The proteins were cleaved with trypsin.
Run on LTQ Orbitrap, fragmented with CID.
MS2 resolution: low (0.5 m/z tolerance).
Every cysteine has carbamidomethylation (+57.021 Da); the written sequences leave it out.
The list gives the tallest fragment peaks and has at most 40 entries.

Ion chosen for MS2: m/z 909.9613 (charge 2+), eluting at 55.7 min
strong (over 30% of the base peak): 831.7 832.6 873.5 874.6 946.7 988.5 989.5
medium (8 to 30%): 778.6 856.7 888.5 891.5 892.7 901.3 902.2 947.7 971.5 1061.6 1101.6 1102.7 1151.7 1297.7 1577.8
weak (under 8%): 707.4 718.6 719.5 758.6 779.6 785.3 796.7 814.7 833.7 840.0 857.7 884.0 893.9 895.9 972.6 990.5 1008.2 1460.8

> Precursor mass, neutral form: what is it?
Applying (m/z − 1.00728) × 2 yields 1817.908 Da.

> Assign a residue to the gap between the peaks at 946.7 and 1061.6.
A difference of 114.9 is observed; it matches aspartate (D), residue mass 115.0.

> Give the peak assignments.
- 718.6: y6+
- 831.7: y7+
- 946.7: y8+
- 1061.6: y9+
- 796.7: y13++
- 758.6: b6+
- 873.5: b7+
- 988.5: b8+
- 1101.6: b9+
- 1297.7: b11+
- 1460.8: b12+
- 971.5: b8-NH3+
- 901.3: p-H2O++
- 832.6: y7+ isotope
- 947.7: y8+ isotope
- 972.6: b8-NH3+ isotope
- 989.5: b8+ isotope
- 1102.7: b9+ isotope

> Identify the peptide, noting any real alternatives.
RAWNTEDDLPVYLAR
Probability: 99%
Close rivals: nothing close

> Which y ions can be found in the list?
y6, y7, y8, y9 and y13.

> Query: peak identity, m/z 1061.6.
m/z 1061.6 is y9+: the last 9 residues (DDLPVYLAR), charge 1+.